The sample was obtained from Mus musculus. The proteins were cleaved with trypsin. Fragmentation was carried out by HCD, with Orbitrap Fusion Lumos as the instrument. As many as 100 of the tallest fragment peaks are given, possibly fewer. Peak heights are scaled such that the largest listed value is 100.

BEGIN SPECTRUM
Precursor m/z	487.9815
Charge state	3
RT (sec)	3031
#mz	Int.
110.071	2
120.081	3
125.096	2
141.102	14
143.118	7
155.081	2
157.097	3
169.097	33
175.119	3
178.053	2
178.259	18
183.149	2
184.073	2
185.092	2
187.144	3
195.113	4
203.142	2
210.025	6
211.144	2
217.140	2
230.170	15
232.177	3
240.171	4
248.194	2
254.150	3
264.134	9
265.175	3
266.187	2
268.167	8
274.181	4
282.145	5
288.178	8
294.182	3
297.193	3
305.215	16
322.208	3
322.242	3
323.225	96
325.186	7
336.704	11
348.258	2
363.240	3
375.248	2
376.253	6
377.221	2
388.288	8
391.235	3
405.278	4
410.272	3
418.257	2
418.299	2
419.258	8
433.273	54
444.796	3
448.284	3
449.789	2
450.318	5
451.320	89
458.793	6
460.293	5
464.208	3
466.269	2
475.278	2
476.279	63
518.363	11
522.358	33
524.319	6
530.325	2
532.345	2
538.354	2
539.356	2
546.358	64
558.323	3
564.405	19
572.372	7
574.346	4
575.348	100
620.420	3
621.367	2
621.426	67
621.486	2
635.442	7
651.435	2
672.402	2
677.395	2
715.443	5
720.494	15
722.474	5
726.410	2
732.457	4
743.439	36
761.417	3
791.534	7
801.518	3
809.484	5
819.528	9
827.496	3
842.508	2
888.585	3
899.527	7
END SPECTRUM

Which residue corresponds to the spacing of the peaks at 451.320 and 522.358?
Here the gap is 71.038, a match for alanine (A) with its residue mass of 71.037.

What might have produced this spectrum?
#1 [+304.2071]-QLPPSIAK[+304.2071] (prob. 0.99)

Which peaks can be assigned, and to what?
internal PPS-H2O (264.134), internal PPS (282.145), intact tag (305.215), a1 (405.278), y5++ (410.272), b1 (433.273), y6-H2O++ (449.789), y1 (451.320), y6++ (458.793), internal PPSIA (466.269), a2 (518.363), y2 (522.358), b2 (546.358), y3 (635.442), y4 (722.474), y5-H2O (801.518), b5-H2O (809.484), y5 (819.528), b5 (827.496)

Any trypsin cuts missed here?
Zero missed sites.